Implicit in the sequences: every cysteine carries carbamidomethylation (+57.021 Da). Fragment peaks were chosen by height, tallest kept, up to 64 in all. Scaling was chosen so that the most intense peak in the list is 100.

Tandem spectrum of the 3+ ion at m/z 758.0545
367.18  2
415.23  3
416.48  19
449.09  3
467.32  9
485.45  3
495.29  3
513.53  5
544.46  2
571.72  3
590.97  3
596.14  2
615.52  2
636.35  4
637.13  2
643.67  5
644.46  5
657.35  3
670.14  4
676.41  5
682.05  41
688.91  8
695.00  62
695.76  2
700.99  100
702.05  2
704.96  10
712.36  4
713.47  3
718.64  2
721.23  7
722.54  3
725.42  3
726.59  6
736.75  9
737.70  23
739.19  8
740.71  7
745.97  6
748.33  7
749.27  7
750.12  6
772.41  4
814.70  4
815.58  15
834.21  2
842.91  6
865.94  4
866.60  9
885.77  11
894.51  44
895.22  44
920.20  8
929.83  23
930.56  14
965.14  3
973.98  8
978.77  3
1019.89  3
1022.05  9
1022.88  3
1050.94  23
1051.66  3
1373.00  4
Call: TAGPSAGTSAASSVTAAKPQDPATK
How sure: very high, 99%
Modifications: none
Chemical formula: C94H158N28O37
Calculated monoisotopic mass: 2271.1343 Da
Share of listed intensity explained: 58%
Cleavages seen: 10 of 24
Protein: LsmAD domain-containing protein (M408DRAFT_149333, A0A0C2XW96)
Organism: Serendipita vermifera
Measured neutral mass: 2271.142 Da
Order not shown by the fragments: T1-A2, P4-S5, S9-A10, A11-S12, S13-A17, K18-D21, P22-K25
Fragment matches:
367.18  2 = none
415.23  3 = none
416.48  19 = y4
449.09  3 = none
467.32  9 = b6-H2O
485.45  3 = none
495.29  3 = none
513.53  5 = none
544.46  2 = none
571.72  3 = none
590.97  3 = none
596.14  2 = none
615.52  2 = none
636.35  4 = none
637.13  2 = none
643.67  5 = none
644.46  5 = none
657.35  3 = y13++
670.14  4 = none
676.41  5 = none
682.05  41 = y22+++
688.91  8 = none
695.00  62 = b17++
695.76  2 = none
700.99  100 = y14++ or y23+++
702.05  2 = none
704.96  10 = none
712.36  4 = b9-H2O
713.47  3 = none
718.64  2 = none
721.23  7 = none
722.54  3 = none
725.42  3 = none
726.59  6 = none
736.75  9 = y15++
737.70  23 = none
739.19  8 = none
740.71  7 = none
745.97  6 = none
748.33  7 = none
749.27  7 = none
750.12  6 = none
772.41  4 = none
814.70  4 = none
815.58  15 = y17++
834.21  2 = none
842.91  6 = none
865.94  4 = y18++
866.60  9 = none
885.77  11 = y19-H2O++ or y19-NH3++
894.51  44 = y19++
895.22  44 = none
920.20  8 = b21-H2O++
929.83  23 = y20++
930.56  14 = none
965.14  3 = none
973.98  8 = none
978.77  3 = none
1019.89  3 = none
1022.05  9 = y22++
1022.88  3 = none
1050.94  23 = y23++
1051.66  3 = none
1373.00  4 = none

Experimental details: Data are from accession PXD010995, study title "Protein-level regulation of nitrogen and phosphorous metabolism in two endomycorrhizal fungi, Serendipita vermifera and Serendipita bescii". Biological source: Serendipita vermifera MAFF 305830. Sample conditions: method: 2D LC-MS/MS, LTQ Orbitrap. Protease used: trypsin. Expect fragment mass errors of up to 0.5 m/z.